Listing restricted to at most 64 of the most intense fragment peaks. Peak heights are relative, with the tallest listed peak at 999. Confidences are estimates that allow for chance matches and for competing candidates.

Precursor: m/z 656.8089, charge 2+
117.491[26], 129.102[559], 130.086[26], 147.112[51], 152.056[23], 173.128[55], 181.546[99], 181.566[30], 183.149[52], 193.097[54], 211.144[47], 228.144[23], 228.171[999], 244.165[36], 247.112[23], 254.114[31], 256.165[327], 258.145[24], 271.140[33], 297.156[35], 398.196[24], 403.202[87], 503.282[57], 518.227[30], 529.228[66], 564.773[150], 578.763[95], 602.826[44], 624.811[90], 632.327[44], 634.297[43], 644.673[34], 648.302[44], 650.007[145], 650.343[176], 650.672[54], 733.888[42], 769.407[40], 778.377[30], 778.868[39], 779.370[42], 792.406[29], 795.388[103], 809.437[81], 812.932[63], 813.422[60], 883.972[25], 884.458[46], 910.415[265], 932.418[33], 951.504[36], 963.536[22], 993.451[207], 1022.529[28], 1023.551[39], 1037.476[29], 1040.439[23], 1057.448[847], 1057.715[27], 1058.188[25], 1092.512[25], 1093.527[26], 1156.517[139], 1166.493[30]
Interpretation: (+57.02)-VVM(+15.99)DYENLEK
Estimated probability: 0.70
Identified fragments: a2 = 228.171, y8 = 1057.448, a1 = 129.102, b2 = 256.165, y7 = 910.415, y8-CH4SO = 993.451, y9 = 1156.517, y6 = 795.388, y9(2+) = 578.763, p-CH4SO(2+) = 624.811, b3 = 403.202, y8(2+) = 529.228, y4 = 503.282, y1 = 147.112, y5 = 632.327, b9 = 1166.493, b4 = 518.227, y1-NH3 = 130.086, y2-H2O = 258.145, y6(2+) = 398.196, int VM(+15.99) = 247.112

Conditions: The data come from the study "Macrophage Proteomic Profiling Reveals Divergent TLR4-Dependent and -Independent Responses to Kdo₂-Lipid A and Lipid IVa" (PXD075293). The sample under study is from Mus musculus. Sample details: strain: immortalized bone-marrow-derived macrophages (iBMDM); material: cells; genotype: wild type; treatment: Pam3CSK4 priming then transfected Kdo2-lipid A (double stimulation); time: 6 h priming then 24 h transfection. Cleaved with trypsin. Instrument: LTQ Orbitrap Elite; fragmentation: HCD.